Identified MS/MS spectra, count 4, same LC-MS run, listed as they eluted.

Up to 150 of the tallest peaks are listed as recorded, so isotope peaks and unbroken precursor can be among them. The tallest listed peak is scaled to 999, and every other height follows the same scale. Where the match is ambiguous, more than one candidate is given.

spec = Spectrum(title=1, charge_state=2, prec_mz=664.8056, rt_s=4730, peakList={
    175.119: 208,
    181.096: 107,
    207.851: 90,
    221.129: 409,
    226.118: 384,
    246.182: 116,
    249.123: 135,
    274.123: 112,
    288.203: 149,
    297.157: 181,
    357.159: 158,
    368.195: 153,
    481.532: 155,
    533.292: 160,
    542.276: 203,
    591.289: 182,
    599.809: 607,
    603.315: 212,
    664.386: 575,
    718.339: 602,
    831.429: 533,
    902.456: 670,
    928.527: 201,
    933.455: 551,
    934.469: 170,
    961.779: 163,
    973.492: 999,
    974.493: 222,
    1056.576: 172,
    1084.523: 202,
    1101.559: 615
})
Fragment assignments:
y9	933.455
a2	221.129
y5	533.292
b2	249.123
y2	246.182
Sequences that fit:
- FTM[Oxidation]DDGLSEAVK, probability 0.90
Chemical formula: C56H89N13O22S | Theoretical neutral mass: 1327.5966 Da | Bond coverage: 4 of 11 | Taxon: Pseudomonas aeruginosa | Order taken from the database: F1-T2, D4-L7, S8-A10, V11-K12
Apparently also in the isolation window: MPQAAIDEEVAR, 2+, precursor 665.33. Ions: y1 175.119, b3 357.159, y6 718.339, y8 902.456, y9 973.492, y10 1101.559

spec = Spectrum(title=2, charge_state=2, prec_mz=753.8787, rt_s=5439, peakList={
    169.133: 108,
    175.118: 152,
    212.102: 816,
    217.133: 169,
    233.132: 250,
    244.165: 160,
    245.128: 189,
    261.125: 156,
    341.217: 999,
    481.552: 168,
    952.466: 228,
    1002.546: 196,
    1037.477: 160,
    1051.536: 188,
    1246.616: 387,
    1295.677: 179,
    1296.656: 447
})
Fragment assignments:
y3	341.217
b2	212.102
y9	952.466
int(PF)	245.128
y10	1051.536
y12	1295.677
int(PF-28)	217.133
y2	244.165
Sequences that fit:
- PNPFVEEAGPQPPK, probability 0.90
Chemical formula: C69H103N17O21 | Theoretical neutral mass: 1505.7514 Da | Bond coverage: 5 of 13 | Taxon: Pseudomonas aeruginosa | Order taken from the database: P1-N2, P3-F4, E6-Q11, P13-K14

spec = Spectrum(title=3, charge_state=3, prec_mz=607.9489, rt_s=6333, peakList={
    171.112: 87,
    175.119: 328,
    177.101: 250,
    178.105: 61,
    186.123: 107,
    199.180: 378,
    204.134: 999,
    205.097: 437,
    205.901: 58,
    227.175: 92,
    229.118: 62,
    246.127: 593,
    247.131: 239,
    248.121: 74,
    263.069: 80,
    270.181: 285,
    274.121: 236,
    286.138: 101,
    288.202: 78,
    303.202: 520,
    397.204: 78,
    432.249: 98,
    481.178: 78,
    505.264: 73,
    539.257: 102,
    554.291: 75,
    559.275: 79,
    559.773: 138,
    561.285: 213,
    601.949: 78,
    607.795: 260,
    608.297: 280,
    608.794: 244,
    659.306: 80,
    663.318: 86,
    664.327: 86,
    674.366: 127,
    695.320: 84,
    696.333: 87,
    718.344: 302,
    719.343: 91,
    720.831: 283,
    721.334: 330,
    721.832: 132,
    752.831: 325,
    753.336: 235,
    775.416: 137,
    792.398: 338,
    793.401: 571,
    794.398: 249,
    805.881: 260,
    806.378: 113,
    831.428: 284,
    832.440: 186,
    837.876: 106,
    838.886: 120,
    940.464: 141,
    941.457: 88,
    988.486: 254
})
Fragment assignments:
y2	204.134
y3	303.202
b2	205.097
y13-64^2 isotope	721.334
y13^2	752.831
y13-64^2	720.831
y15-64^2	805.881
a2	177.101
y13^2 isotope	753.336
y5	561.285
y7	775.416
y13-64^2 2nd isotope	721.832
y6	674.366
y15-64^2 isotope	806.378
y2-18	186.123
y15^2	837.876
int(GID)	286.138
y4	432.249
y12-64^2	663.318
y12^2	695.320
precursor-18^3	601.949
a2 isotope	178.105
Sequences that fit:
- FGIDM[Oxidation]NTDHTLEEVGK, probability 0.99
Chemical formula: C77H120N20O29S | Theoretical neutral mass: 1820.8251 Da | Bond coverage: 10 of 15 | Taxon: Pseudomonas aeruginosa | Order taken from the database: M5-H9, G15-K16

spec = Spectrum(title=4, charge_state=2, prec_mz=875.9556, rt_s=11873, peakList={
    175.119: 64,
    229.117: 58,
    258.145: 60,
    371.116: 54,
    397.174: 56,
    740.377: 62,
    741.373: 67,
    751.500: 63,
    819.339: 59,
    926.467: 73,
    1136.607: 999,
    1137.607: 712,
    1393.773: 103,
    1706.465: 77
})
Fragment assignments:
y10	1136.607
y10 isotope	1137.607
y13	1393.773
y8	926.467
y1	175.119
y6	740.377
int(GSL)	258.145
b2	229.117
b4-18	397.174
Sequences that fit:
- LDEGSLPLSVFISSMR, probability 0.90
Chemical formula: C77H127N19O25S | Theoretical neutral mass: 1749.8971 Da | Bond coverage: 6 of 15 | Taxon: Pseudomonas aeruginosa | Order taken from the database: L1-D2, G4-L6, P7-L8, S9-V10, F11-M15

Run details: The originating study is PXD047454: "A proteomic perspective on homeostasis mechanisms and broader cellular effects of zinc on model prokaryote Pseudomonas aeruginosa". The sample under study is from Pseudomonas aeruginosa PAO1. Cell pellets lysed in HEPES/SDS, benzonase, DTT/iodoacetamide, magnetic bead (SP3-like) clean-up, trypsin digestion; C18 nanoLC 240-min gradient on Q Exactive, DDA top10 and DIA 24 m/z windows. Peptides were generated by digestion with trypsin. Source instrument: Q Exactive.